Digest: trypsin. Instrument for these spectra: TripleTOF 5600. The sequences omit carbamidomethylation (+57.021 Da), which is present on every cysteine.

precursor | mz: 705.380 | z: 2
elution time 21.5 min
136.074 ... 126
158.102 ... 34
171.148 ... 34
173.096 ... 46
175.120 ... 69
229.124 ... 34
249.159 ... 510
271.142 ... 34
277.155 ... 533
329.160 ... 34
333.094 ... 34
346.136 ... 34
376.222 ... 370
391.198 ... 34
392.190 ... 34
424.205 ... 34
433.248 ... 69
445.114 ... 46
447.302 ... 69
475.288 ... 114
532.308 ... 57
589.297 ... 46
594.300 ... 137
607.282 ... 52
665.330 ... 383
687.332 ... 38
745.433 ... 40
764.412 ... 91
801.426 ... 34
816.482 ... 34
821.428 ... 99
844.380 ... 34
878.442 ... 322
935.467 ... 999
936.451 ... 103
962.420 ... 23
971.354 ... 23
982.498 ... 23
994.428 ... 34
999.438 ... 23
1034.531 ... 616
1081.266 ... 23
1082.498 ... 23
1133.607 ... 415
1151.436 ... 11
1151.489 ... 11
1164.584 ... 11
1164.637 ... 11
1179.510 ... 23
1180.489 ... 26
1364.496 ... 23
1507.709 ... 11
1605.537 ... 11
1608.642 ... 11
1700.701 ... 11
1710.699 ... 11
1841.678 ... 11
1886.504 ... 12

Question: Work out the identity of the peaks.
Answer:
175.120  y1
594.300  y6
665.330  y7
764.412  y8
821.428  y9
878.442  y10
935.467  y11
1034.531  y12
1133.607  y13
277.155  b2
376.222  b3
475.288  b4
532.308  b5
745.433  b8
1164.584  b13
249.159  a2
271.142  internal-VGGG
136.074  Y immonium

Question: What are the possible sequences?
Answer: YIVVGGGVAGGYAAR, firm

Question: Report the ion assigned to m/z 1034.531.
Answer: For m/z 1034.531, the assignment is y12: the last 12 residues (VGGGVAGGYAAR), charge 1+.